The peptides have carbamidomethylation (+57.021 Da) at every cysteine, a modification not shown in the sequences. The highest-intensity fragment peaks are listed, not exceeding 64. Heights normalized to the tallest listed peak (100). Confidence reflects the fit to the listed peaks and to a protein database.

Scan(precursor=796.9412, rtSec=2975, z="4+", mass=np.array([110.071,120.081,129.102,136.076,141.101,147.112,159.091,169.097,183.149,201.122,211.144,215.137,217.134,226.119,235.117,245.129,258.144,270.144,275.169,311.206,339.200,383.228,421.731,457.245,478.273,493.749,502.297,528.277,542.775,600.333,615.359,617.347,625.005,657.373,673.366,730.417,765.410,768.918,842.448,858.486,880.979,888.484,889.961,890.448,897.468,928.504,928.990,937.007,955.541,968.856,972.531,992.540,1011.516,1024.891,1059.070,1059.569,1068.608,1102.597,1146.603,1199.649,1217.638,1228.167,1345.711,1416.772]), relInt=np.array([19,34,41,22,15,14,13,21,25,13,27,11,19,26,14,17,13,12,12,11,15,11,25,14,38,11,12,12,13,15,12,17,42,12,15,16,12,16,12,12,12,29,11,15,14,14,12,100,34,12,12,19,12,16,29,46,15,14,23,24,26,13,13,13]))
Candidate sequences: {"IPATLPHPGALPFPPYVAKASSDELLNLQK": "99%"}
PTMs: none
Molecular formula: C149H234N36O41
Error: +0.8 ppm
Share of listed intensity explained: 73%
Assigned peaks:
147.11	y1 +K
275.17	y2 +Q
502.30	y4 +NL
972.53	y8
1059.57	y9 +S
1146.60	y10 +S
1217.64	y11 +A
1345.71	y12 +K
673.37	y12(2+)
1416.77	y13 +A
888.48	y16(2+) +PYV
937.01	y17(2+) +P
625.01	y17(3+)
1059.07	y19(2+) +PF
1228.17	y23(2+)
211.14	b2 +IP
383.23	b4 +AT
730.42	b7 +LPH
955.54	b10 +PGA
478.27	b10(2+)
1068.61	b11 +L
129.10	y1-18
258.14	y2-17
1199.65	y11-18
928.50	y17-17(2+)
183.15	a2
141.10	internal PA-28
169.10	internal PA
215.14	internal TL
217.13	internal PF-28
226.12	internal PGA
235.12	internal PH
245.13	internal PF
270.14	internal PAT
339.20	internal PGAL
457.25	internal PPYV
528.28	internal PPYVA
110.07	Imm-H
120.08	Imm-F
136.08	Imm-Y

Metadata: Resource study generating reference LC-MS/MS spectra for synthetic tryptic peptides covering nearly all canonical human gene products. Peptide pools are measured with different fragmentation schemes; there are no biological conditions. Sample conditions: run type: standard. How were the ions fragmented? By HCD. The peptides are synthetic standards.